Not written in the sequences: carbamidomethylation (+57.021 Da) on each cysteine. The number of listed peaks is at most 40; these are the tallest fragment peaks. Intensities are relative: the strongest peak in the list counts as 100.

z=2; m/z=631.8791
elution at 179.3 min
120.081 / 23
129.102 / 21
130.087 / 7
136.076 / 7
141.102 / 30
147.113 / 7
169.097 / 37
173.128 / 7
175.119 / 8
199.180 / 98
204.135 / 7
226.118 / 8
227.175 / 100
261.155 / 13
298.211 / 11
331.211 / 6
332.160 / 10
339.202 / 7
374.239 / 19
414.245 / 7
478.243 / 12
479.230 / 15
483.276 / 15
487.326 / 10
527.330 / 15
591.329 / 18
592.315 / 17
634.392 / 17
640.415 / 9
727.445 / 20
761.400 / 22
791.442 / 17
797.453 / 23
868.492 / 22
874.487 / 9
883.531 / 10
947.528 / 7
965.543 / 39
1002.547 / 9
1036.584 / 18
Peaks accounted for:
b2 227.18
a2 199.18
y9 965.54
internal AP 169.10
internal AP-CO 141.10
Imm-F 120.08
y7 797.45
y8 868.49
y1-H2O 129.10
y4 374.24
y10 1036.58
y6 634.39
internal PAYFI 592.32
y9(2+) 483.28
internal PAYF 479.23
y3 261.16
b3 298.21
y5 487.33
internal PAY 332.16
y1 147.11
Imm-Y 136.08
y1-NH3 130.09
y2 204.14
Assignment: LLAPAYFILGGK
Chance of being right: 0.99
Mods: none
Molecular formula: C63H99N13O14
Calculated mass: 1261.7434 Da
Precursor mass error: +0.2 ppm
Matched intensity: 75%
Cleavages seen: 10 of 11
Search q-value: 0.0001
Precursor neutral mass: 1261.744 Da
Likely co-fragmented peptide: KFM[Oxidation]PAGLIAGVSLLM[Oxidation]VGR, charge 3, m/z 631.35; its peaks: y1 175.12, y3 331.21, y4 478.24, y5 591.33, b7 761.40, y7 791.44, b8 874.49, y9 947.53, b10 1002.55

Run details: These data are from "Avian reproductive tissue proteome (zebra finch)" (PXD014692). The sample was prepared from Taeniopygia guttata. Enzymatic digestion was performed using trypsin. Note that the data were acquired on Q Exactive with HCD fragmentation.